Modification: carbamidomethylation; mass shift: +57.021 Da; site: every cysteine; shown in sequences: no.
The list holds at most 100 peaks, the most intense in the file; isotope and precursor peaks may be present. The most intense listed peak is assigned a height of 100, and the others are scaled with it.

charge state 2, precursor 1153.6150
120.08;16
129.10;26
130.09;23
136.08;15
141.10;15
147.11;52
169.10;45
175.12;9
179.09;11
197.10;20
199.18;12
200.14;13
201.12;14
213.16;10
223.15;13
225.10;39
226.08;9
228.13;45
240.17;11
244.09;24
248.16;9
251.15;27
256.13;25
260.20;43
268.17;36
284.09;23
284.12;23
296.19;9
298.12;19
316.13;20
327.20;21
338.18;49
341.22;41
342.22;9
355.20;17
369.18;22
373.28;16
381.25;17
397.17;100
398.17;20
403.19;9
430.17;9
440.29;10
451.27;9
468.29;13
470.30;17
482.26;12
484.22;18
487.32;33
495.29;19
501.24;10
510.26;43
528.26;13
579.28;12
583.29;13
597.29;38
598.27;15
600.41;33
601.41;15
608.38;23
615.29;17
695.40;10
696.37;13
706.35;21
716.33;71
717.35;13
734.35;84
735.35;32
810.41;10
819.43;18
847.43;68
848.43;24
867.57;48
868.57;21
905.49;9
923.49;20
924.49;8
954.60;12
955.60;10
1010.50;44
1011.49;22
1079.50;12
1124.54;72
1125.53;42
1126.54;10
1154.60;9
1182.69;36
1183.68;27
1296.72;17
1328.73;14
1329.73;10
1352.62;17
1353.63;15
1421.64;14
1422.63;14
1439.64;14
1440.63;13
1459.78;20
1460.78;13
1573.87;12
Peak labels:
- 397.17: b4
- 734.35: b7
- 1124.54: b10
- 716.33: b7-H2O
- 847.43: b8
- 147.11: y1
- 338.18: ISH internal
- 867.57: y8
- 228.13: LN internal
- 169.10: PA internal
- 1010.50: b9
- 510.26: b5
- 260.20: y2
- 341.22: LNL internal
- 225.10: SH internal
- 597.29: b6
- 268.17: PAV internal
- 1182.69: y11
- 600.41: y5
- 487.32: y4
- 735.35: b7 isotope
- 251.15: HL internal
- 1183.68: y11 isotope
- 129.10: y1-H2O
- 256.13: SPA internal
- 848.43: b8 isotope
- 130.09: y1-NH3
- 284.09: b3
- 608.38: PAVLNL internal
- 369.18: a4
- 868.57: y8 isotope
- 706.35: a7
- 327.20: VLN internal
- 197.10: SH-CO internal
- 316.13: PMS internal
- 398.17: b4 isotope
- 1459.78: y13
- 495.29: PAVLN internal
- 298.12: PMS-H2O internal
- 484.22: PMSPA internal
- 1352.62: b12
- 1296.72: y12
- 381.25: PAVL internal
- 355.20: SPAV internal
- 470.30: y4-NH3
- 373.28: y3
- 1353.63: b12 isotope
- 601.41: y5 isotope
- 136.08: immonium Y
- 141.10: PA-CO internal
- 201.12: IS internal
- 1421.64: b13-H2O
- 1439.64: b13
- 223.15: HL-CO internal
- 1440.63: b13 isotope
- 200.14: LN-CO internal
- 1460.78: y13 isotope
- 583.29: PMSPAV internal
- 528.26: HLYN internal
- 482.26: a5
- 954.60: y9
- 579.28: b6-H2O
- 440.29: VLNL internal
- 955.60: y9 isotope
- 213.16: VL internal
- 501.24: SHLY internal
- 342.22: LNL internal isotope
- 430.17: NPMS internal
Likeliest peptide: GN(-nh3)ELISHLYNPMSPAVLNLIK (leaning)
Observed mass: 2305.215 Da

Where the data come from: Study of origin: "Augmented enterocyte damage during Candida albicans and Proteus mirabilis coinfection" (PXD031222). Species listed for the study: Candida albicans and Proteus mirabilis HI4320. Conditions of this sample: strain: HI4320; medium: KBM cell culture medium; treatment: none (unconditioned medium); time: 5 h. Enzyme used for proteolysis: trypsin. The data come from Q Exactive HF.